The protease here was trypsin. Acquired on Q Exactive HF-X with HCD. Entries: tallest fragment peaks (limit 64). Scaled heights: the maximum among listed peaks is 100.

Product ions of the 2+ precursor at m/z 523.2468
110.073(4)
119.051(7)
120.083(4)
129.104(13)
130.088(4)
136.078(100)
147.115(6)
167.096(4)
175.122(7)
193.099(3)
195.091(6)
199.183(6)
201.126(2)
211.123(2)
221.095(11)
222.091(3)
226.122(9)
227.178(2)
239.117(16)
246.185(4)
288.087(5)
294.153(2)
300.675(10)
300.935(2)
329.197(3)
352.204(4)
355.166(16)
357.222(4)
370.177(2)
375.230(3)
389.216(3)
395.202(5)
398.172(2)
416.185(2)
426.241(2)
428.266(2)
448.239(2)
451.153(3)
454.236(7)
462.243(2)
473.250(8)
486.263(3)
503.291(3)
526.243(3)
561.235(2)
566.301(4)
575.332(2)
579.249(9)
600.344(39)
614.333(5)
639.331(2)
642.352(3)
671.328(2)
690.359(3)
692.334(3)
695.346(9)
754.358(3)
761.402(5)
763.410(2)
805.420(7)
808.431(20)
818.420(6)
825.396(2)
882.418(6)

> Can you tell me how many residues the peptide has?
9 residues long.

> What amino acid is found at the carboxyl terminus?
K = lysine.

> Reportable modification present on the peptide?
Yes, report oxidation on M8.

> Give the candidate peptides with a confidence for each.
YGADLMTM[+15.9949]K (0.99)

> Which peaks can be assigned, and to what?
147.115 y1; 294.153 y2; 395.202 y3; 526.243 y4; 639.331 y5; 754.358 y6; 825.396 y7; 882.418 y8; 221.095 b2; 129.104 y1-H2O; 130.088 y1-NH3; 462.243 y4-CH4SO; 575.332 y5-CH4SO; 690.359 y6-CH4SO; 761.402 y7-CH4SO; 818.420 y8-CH4SO; 193.099 a2; 136.078 imm. Y